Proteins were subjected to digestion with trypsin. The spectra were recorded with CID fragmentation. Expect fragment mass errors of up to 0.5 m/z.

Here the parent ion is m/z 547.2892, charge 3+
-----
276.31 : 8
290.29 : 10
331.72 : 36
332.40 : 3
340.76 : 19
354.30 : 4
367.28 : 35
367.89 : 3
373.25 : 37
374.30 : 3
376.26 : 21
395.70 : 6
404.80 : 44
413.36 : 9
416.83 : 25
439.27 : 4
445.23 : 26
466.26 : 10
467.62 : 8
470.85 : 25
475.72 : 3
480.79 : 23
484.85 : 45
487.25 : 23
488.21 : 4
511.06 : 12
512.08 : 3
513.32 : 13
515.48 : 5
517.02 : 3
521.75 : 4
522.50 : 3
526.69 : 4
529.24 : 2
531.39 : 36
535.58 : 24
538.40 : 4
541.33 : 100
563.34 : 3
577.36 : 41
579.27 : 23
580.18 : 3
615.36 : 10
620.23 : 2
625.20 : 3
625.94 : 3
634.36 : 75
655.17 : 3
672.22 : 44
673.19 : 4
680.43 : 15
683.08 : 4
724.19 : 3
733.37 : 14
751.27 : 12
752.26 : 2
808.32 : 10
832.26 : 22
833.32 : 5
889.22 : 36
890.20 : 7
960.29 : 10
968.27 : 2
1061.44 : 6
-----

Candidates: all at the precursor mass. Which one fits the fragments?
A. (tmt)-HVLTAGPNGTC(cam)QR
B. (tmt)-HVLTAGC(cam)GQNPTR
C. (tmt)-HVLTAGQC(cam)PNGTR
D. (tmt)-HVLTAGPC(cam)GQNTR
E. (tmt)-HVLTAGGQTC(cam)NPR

B
Counting the matched b and y ions gives 21 for A, 30 for B, 21 for C, 23 for D and 19 for E.

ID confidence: 99%
Peak assignments: 373.25 is y3; 487.25 is y4; 615.36 is y5; 672.22 is y6; 832.26 is y7; 416.83 is y7^2; 889.22 is y8; 445.23 is y8^2; 960.29 is y9; 480.79 is y9^2; 1061.44 is y10; 531.39 is y10^2; 367.28 is b1; 466.26 is b2; 579.27 is b3; 290.29 is b3^2; 680.43 is b4; 340.76 is b4^2; 751.27 is b5; 376.26 is b5^2; 808.32 is b6; 404.80 is b6^2; 968.27 is b7; 484.85 is b7^2; 513.32 is b8^2; 577.36 is b9^2; 634.36 is b10^2; 733.37 is b12^2 or b5-H2O; 541.33 is precursor-H2O^3; 374.30 is y3 iso1; 488.21 is y4 iso1; 580.18 is b3 iso1; 673.19 is y6 iso1; 752.26 is b5 iso1; 833.32 is y7 iso1; 890.20 is y8 iso1